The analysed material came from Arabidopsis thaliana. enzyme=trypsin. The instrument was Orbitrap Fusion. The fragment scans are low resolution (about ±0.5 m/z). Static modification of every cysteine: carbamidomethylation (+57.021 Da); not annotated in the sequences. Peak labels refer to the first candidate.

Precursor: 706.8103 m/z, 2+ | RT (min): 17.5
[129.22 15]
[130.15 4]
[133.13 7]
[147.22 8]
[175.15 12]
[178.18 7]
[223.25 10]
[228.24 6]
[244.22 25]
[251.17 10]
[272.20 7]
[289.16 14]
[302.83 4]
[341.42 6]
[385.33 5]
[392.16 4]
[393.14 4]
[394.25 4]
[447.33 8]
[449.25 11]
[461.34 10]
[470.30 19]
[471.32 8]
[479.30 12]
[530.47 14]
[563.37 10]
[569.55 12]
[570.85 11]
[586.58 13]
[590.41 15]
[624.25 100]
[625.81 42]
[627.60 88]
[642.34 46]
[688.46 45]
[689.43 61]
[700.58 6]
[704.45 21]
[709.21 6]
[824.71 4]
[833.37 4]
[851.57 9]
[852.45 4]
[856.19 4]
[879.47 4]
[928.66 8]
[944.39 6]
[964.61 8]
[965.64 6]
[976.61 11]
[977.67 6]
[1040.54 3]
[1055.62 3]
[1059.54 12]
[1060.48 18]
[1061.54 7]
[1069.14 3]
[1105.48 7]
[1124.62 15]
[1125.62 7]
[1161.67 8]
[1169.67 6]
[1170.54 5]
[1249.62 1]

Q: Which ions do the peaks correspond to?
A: 147.22 y(1) +K; 244.22 y(2) +P; 470.30 y(4) +PE; 704.45 y(6) +PH; 851.57 y(7) +M[+15.9949]; 964.61 y(8) +L; 1124.62 y(9) +C; 289.16 b(2) +CQ; 449.25 b(3) +C; 709.21 b(5) +LM[+15.9949]; 1040.54 b(8) +PHP; 129.22 y(1)-H2O; 590.41 y(5)-NH3; 833.37 y(7)-H2O; 272.20 b(2)-NH3; 1249.62 b(10)-NH3; 133.13 a(1); 852.45 y(7) isotope; 1125.62 y(9) isotope

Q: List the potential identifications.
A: CQCLM[+15.9949]PHPEPK
Reliability: 99%
Alternatives: none

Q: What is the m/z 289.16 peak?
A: m/z 289.16 = b(2); the first 2 residues (CQ), charge 1+.

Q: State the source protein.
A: Amidophosphoribosyltransferase 2, chloroplastic (ASE2, Q9STG9), residues 311 to 321 (other genes whose proteins hold it: 1).